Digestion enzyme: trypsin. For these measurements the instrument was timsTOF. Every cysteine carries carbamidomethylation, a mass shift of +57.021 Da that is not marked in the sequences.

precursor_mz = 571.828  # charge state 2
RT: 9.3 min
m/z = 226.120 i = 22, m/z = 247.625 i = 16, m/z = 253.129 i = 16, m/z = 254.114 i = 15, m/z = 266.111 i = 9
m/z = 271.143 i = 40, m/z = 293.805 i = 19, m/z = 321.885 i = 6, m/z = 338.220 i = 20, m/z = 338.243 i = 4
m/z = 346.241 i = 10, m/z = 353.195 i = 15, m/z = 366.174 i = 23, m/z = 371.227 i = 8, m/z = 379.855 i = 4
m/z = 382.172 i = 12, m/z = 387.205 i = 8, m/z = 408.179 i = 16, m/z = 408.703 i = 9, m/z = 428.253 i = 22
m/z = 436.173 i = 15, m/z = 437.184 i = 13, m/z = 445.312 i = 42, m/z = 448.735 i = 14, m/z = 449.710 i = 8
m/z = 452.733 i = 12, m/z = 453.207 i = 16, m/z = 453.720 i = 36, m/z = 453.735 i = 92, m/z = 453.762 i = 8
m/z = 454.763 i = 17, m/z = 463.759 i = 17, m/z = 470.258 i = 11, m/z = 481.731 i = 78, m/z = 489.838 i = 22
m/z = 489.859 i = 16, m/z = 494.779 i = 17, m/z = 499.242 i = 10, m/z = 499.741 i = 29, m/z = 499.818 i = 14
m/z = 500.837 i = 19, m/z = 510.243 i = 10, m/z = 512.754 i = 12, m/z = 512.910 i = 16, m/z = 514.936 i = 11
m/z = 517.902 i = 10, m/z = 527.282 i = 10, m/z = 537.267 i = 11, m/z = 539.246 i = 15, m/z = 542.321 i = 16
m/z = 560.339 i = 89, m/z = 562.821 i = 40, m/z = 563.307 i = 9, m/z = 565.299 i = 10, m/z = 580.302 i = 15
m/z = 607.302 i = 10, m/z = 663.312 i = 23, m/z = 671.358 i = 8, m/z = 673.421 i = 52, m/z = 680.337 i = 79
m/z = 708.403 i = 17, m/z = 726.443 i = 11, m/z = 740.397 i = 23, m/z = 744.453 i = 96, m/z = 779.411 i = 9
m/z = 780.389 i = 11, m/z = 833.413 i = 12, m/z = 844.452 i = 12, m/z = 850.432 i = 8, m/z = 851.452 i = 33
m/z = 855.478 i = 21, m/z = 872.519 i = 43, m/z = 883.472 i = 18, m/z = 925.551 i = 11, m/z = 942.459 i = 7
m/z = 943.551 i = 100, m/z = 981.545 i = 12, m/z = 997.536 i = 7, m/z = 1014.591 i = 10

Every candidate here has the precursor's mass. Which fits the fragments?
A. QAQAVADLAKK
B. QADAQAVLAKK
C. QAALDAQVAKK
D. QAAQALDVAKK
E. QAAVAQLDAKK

QAAQALDVAKK, choice D.

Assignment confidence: 99%
Peak identities: [(253.13, "b3-H2O"), (254.11, "b3-NH3"), (271.14, "b3"), (346.24, "y3"), (382.17, "b4-NH3"), (428.25, "y8-NH3^2"), (445.31, "y4"), (453.21, "b5-NH3"), (542.32, "y5-H2O"), (560.34, "y5"), (562.82, "precursor-H2O^2"), (563.31, "precursor-NH3^2"), (565.30, "b6-H2O"), (673.42, "y6"), (680.34, "b7-H2O"), (726.44, "y7-H2O"), (744.45, "y7"), (779.41, "b8-H2O"), (780.39, "b8-NH3"), (850.43, "b9-H2O"), (855.48, "y8-NH3"), (872.52, "y8"), (925.55, "y9-H2O"), (943.55, "y9"), (1014.59, "y10")]